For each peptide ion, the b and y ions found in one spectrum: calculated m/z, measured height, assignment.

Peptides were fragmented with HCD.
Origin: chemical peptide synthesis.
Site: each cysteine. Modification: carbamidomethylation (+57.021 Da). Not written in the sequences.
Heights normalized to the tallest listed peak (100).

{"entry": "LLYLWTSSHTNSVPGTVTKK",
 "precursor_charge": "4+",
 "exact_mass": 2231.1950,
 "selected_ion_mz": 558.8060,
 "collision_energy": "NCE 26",
 "moz": [147.11, 227.18, 275.21, 365.73, 376.26, 390.24, 475.32, 515.27, 566.32, 615.00, 633.39, 658.84, 669.35, 678.37, 702.35, 707.04, 721.88, 730.45, 751.89, 772.41, 865.45, 921.99],
 "int": [9, 49, 2, 70, 2, 22, 3, 6, 3, 7, 10, 3, 26, 10, 13, 3, 15, 100, 7, 39, 68, 9],
 "ion": ["y1", "b2", "y2", "y7 2+", "y3", "b3", "y4", "y15 3+", "y11 2+", "y17 3+", "y6", "b11 2+", "y18 3+", "y13 2+", "b12 2+", "y19 3+", "y14 2+", "y7", "b13 2+", "y15 2+", "y16 2+", "y17 2+"]}

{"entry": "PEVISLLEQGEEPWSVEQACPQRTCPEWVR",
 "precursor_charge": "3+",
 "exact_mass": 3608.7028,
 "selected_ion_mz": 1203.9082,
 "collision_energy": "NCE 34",
 "moz": [175.12, 227.10, 326.17, 439.26, 460.27, 526.29, 639.37, 664.83, 686.36, 744.85, 752.46, 844.39, 846.39, 908.91, 947.44, 958.45, 1001.96, 1143.53, 1195.62, 1272.57, 1301.08, 1365.11, 1429.63, 1486.18, 1542.72, 1586.23, 1642.78],
 "int": [16, 91, 100, 24, 12, 16, 11, 6, 6, 4, 3, 9, 4, 4, 6, 4, 7, 47, 7, 4, 38, 20, 41, 32, 8, 24, 6],
 "ion": ["y1", "b2", "b3", "b4", "y3", "b5", "b6", "y10 2+", "y5", "y11 2+", "b7", "y13 2+", "y6", "y14 2+", "y7", "y15 2+", "y16 2+", "y18 2+", "b11", "y20 2+", "y21 2+", "y22 2+", "y23 2+", "y24 2+", "y25 2+", "y26 2+", "y27 2+"]}

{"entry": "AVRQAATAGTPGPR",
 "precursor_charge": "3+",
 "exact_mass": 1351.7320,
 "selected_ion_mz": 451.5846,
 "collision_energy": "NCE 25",
 "moz": [171.11, 175.12, 213.63, 228.14, 263.66, 264.15, 272.17, 292.66, 299.18, 327.21, 329.19, 349.70, 378.70, 385.22, 413.73, 426.25, 464.25, 526.31, 527.29, 541.29, 584.32, 591.82, 597.35, 641.35, 655.35, 698.39, 756.40, 769.43, 826.45, 927.50],
 "int": [2, 1, 33, 1, 5, 4, 2, 1, 6, 2, 8, 11, 2, 4, 5, 100, 5, 15, 8, 1, 44, 2, 26, 1, 18, 16, 12, 7, 11, 4],
 "ion": ["b2", "y1", "y4 2+", "b4 2+", "b5 2+", "y5 2+", "y2", "y6 2+", "b6 2+", "b3", "y3", "b7 2+", "y8 2+", "b8 2+", "b9 2+", "y4", "b10 2+", "b5", "y5", "b12 2+", "y6", "y12 2+", "b6", "y13 2+", "y7", "b7", "y8", "b8", "b9", "b10"]}

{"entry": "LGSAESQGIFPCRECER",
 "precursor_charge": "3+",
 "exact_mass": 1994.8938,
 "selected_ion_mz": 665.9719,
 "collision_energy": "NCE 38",
 "moz": [171.11, 175.12, 258.14, 304.16, 375.17, 464.19, 503.71, 577.25, 593.23, 633.79, 662.30, 726.33, 769.85, 834.37, 869.89, 909.37, 913.40, 941.91, 1006.42],
 "int": [48, 48, 29, 5, 4, 14, 26, 26, 8, 10, 61, 32, 100, 54, 28, 3, 28, 81, 4],
 "ion": ["b2", "y1", "b3", "y2", "y5 2+", "y3", "y7 2+", "y8 2+", "y4", "y9 2+", "y10 2+", "y11 2+", "y12 2+", "y13 2+", "y14 2+", "y6", "y15 2+", "y16 2+", "y7"]}

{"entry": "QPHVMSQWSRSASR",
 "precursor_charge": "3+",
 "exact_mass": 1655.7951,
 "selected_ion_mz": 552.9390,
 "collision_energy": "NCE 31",
 "moz": [175.12, 226.12, 297.15, 332.18, 363.18, 425.22, 489.25, 532.77, 593.29, 598.29, 647.82, 716.35, 764.88, 1064.52],
 "int": [10, 2, 4, 2, 2, 2, 4, 19, 3, 85, 49, 100, 2, 2],
 "ion": ["y1", "b2", "b5 2+", "y6 2+", "b3", "y7 2+", "y8 2+", "y9 2+", "b5", "y10 2+", "y11 2+", "y12 2+", "y13 2+", "y9"]}

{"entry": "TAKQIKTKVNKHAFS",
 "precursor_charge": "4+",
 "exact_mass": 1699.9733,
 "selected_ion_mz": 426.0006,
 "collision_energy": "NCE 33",
 "moz": [106.05, 173.09, 253.12, 300.53, 301.19, 324.16, 335.72, 352.18, 386.24, 401.71, 414.26, 424.92, 429.25, 450.29, 459.95, 461.21, 465.76, 483.63, 499.82, 510.30, 516.29, 532.65, 533.98, 542.33, 556.84, 580.33, 589.31, 620.89, 636.87, 670.42, 700.90, 703.35, 724.94, 802.42, 930.52, 1031.56],
 "int": [100, 66, 95, 2, 17, 3, 8, 4, 7, 11, 3, 4, 45, 30, 29, 24, 8, 79, 4, 65, 35, 23, 68, 20, 5, 32, 7, 14, 25, 7, 33, 21, 3, 19, 6, 8],
 "ion": ["y1", "b2", "y2", "b8 3+", "b3", "y3", "b6 2+", "y6 2+", "b7 2+", "y7 2+", "b11 3+", "y11 3+", "b4", "b8 2+", "b12 3+", "y4", "y8 2+", "b13 3+", "b9 2+", "y13 3+", "y9 2+", "b14 3+", "y14 3+", "b5", "b10 2+", "y10 2+", "y5", "b11 2+", "y11 2+", "b6", "y12 2+", "y6", "b13 2+", "y7", "y8", "y9"]}

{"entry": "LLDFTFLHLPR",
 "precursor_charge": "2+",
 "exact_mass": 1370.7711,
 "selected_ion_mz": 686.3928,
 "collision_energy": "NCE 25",
 "moz": [175.12, 227.18, 272.17, 342.20, 385.26, 391.74, 442.26, 489.27, 515.80, 522.31, 573.31, 590.32, 629.85, 635.40, 737.39, 782.47, 850.47, 883.51, 987.53, 1030.58, 1100.61, 1145.61, 1197.67, 1258.69],
 "int": [4, 26, 64, 39, 42, 2, 5, 6, 62, 52, 100, 13, 51, 33, 16, 49, 10, 54, 31, 31, 44, 90, 1, 4],
 "ion": ["y1", "b2", "y2", "b3", "y3", "y6 2+", "y7 2+", "b4", "y8 2+", "y4", "y9 2+", "b5", "y10 2+", "y5", "b6", "y6", "b7", "y7", "b8", "y8", "b9", "y9", "b10", "y10"]}

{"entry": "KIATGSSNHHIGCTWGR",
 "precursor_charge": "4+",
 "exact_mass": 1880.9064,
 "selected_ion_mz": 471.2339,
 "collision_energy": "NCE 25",
 "moz": [175.12, 232.14, 242.19, 260.14, 340.15, 401.88, 418.22, 425.21, 442.20, 448.73, 455.22, 490.22, 493.73, 517.26, 519.27, 523.90, 547.58, 562.26, 585.28, 602.32, 619.29, 662.80, 682.33, 734.83, 736.32, 785.35],
 "int": [14, 57, 11, 14, 12, 18, 100, 33, 16, 11, 88, 19, 15, 64, 77, 42, 58, 24, 49, 36, 19, 27, 19, 51, 39, 26],
 "ion": ["y1", "y2", "b2", "y4 2+", "y5 2+", "b12 3+", "y3", "y7 2+", "y11 3+", "b9 2+", "b13 3+", "y13 3+", "y8 2+", "b10 2+", "y4", "y14 3+", "y15 3+", "y9 2+", "y16 3+", "b12 2+", "y10 2+", "y11 2+", "b13 2+", "y13 2+", "y6", "y14 2+"]}

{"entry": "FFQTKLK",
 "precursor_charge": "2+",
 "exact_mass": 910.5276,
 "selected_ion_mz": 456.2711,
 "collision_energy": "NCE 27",
 "moz": [147.11, 260.20, 295.14, 309.20, 382.74, 388.29, 423.20, 489.34, 524.25, 617.40, 652.35, 764.47],
 "int": [11, 8, 25, 3, 29, 7, 6, 32, 2, 100, 2, 48],
 "ion": ["y1", "y2", "b2", "y5 2+", "y6 2+", "y3", "b3", "y4", "b4", "y5", "b5", "y6"]}

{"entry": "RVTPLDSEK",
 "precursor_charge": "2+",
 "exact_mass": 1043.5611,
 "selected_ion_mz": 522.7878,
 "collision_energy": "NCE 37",
 "moz": [147.11, 227.64, 256.18, 276.16, 284.18, 341.70, 357.22, 363.19, 385.21, 454.28, 478.21, 567.36, 591.30, 682.39, 688.35, 769.42, 789.40, 888.47, 898.46],
 "int": [61, 8, 3, 9, 1, 1, 22, 32, 1, 1, 8, 18, 2, 100, 9, 24, 3, 1, 27],
 "ion": ["y1", "b4 2+", "b2", "y2", "b5 2+", "b6 2+", "b3", "y3", "b7 2+", "b4", "y4", "b5", "y5", "b6", "y6", "b7", "y7", "y8", "b8"]}

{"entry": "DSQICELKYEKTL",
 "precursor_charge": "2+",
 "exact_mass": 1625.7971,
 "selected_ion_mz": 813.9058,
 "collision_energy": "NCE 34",
 "moz": [132.10, 203.07, 233.15, 331.12, 361.24, 444.21, 490.29, 592.30, 604.24, 648.85, 653.35, 712.88, 733.28, 748.36, 756.39, 781.45, 846.37, 894.53, 1023.57, 1137.52, 1183.60, 1266.57, 1296.69, 1394.66],
 "int": [11, 36, 53, 100, 37, 37, 9, 6, 9, 3, 15, 2, 14, 12, 2, 26, 10, 17, 10, 13, 37, 9, 9, 2],
 "ion": ["y1", "b2", "y2", "b3", "y3", "b4", "y4", "y9 2+", "b5", "y10 2+", "y5", "y11 2+", "b6", "b12 2+", "y12 2+", "y6", "b7", "y7", "y8", "b9", "y9", "b10", "y10", "b11"]}

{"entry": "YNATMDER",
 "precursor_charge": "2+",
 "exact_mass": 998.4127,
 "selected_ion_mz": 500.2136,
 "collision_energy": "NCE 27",
 "moz": [175.12, 278.11, 304.16, 326.14, 349.15, 418.68, 419.19, 450.20, 550.23, 651.28, 696.27, 722.31, 836.36],
 "int": [5, 55, 36, 1, 14, 1, 14, 2, 45, 49, 1, 100, 33],
 "ion": ["y1", "b2", "y2", "y5 2+", "b3", "y7 2+", "y3", "b4", "y4", "y5", "b6", "y6", "y7"]}